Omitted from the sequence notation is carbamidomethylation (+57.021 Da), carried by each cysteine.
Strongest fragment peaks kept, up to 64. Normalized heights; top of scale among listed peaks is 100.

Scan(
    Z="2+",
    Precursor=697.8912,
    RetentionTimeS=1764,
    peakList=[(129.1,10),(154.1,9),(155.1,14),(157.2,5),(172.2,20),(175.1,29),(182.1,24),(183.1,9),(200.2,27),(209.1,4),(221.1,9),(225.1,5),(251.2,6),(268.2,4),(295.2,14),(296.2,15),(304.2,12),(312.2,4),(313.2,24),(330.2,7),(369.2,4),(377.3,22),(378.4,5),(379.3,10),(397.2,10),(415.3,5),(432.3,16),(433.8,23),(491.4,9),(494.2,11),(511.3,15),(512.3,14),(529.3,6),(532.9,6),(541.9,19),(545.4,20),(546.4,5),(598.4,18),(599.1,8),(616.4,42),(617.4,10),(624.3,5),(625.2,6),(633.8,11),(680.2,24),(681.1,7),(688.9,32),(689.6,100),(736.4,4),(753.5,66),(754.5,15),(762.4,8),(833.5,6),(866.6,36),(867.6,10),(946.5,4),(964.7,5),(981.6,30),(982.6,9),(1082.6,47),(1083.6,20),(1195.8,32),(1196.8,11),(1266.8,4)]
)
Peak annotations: y1-H2O = 157.2 | a2 = 172.2 | y1 = 175.1 | b2-H2O = 182.1 | b2 = 200.2 | b3-H2O = 295.2 | b3-NH3 = 296.2 | y2 = 304.2 | b3 = 313.2 | y6 2+ = 377.3 | b4-NH3 = 397.2 | y3-NH3 = 415.3 | y3 = 432.3 | y7 2+ = 433.8 | y8 2+ = 491.4 | b5-H2O = 511.3 | b5 = 529.3 | y9-H2O 2+ = 532.9 | y9 2+ = 541.9 | y4 = 545.4 | y4 M+1 = 546.4 | y5-H2O or y10 2+ = 598.4 | y5 = 616.4 | y5 M+1 = 617.4 | b6-H2O = 624.3 | y11 2+ = 633.8 | precursor-H2O 2+ = 688.9 | y6-NH3 = 736.4 | y6 = 753.5 | y6 M+1 = 754.5 | b7-NH3 = 762.4 | b8-NH3 = 833.5 | y7 = 866.6 | y7 M+1 = 867.6 | b9-NH3 = 946.5 | y8-NH3 = 964.7 | y8 = 981.6 | y8 M+1 = 982.6 | y9 = 1082.6 | y9 M+1 = 1083.6 | y10 = 1195.8 | y10 M+1 = 1196.8 | y11 = 1266.8
Possible sequences: {"QALTDIHALKER": "99%"}
PTMs: none; Error: +0.1 ppm; Explained intensity: 74%; Backbone bonds with an ion: 11 of 11; Precursor neutral mass: 1393.768 Da

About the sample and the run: The sample derives from Mycolicibacterium smegmatis. The sample: material: whole cells; medium: Middlebrook 7H9; time: mid-exponential phase (OD600 0.8); genotype: wild type. Peptides were produced with trypsin as the protease. Instrument: Orbitrap Fusion. Fragments were measured at unit resolution, so match them within 0.5 m/z.